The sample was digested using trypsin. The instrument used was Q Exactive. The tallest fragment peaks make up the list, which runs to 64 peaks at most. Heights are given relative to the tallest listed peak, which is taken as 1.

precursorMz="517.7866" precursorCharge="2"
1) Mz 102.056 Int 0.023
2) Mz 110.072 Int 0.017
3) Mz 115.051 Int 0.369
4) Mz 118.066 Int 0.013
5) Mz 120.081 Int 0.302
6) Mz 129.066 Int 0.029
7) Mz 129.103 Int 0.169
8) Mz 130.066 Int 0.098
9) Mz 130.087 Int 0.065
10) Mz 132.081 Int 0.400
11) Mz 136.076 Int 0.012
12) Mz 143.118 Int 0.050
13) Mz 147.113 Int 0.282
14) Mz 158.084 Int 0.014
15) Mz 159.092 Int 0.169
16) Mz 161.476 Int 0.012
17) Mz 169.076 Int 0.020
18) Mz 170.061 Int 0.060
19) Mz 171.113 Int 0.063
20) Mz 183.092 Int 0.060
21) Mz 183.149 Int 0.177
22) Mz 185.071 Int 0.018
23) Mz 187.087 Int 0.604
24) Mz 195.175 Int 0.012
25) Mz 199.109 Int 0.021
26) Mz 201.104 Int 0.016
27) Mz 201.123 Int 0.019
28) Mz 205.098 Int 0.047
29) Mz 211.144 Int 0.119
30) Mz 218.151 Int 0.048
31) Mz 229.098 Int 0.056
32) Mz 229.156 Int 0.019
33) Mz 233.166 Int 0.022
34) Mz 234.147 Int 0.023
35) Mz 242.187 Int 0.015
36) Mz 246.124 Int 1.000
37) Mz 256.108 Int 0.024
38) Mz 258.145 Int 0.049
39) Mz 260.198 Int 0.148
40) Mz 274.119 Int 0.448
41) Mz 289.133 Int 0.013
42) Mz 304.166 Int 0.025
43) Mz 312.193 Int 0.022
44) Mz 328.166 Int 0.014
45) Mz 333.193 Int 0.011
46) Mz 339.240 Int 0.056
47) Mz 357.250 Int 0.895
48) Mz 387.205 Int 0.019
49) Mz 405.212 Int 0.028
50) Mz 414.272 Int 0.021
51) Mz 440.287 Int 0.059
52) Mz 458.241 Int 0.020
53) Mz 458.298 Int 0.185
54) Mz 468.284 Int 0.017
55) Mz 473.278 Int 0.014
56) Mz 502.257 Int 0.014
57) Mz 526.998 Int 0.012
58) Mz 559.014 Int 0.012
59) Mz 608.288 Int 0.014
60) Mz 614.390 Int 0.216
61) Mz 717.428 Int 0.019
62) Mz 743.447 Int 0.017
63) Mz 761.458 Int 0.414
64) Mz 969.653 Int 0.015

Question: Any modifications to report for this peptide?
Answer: No.

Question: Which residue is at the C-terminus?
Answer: Lysine [K].

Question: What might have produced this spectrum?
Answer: SWFGVTPLK 99%

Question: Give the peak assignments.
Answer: imm(F) at 120.08; y1-H2O at 129.10; y1-NH3 at 130.09; y1 at 147.11; imm(W) at 159.09; TP-CO internal at 171.11; PL-CO internal at 183.15; TP internal at 199.11; VT internal at 201.12; FG internal at 205.10; PL internal at 211.14; y2-H2O at 242.19; a2 at 246.12; b2-H2O at 256.11; GVT internal at 258.15; y2 at 260.20; b2 at 274.12; FGV internal at 304.17; TPL internal at 312.19; y3-H2O at 339.24; y3 at 357.25; FGVT internal at 405.21; y4-H2O at 440.29; y4 at 458.30; y6 at 614.39; y7-H2O at 743.45; y7 at 761.46

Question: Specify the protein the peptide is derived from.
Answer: Uncharacterized protein (NCU08093, Q7SGJ1), residues 2 to 10.

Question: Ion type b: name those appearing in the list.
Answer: b2.

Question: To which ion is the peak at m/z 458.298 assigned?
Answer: That peak, m/z 458.298, is y4: the last 4 residues (TPLK), charge 1+.

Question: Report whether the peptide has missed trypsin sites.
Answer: There are none.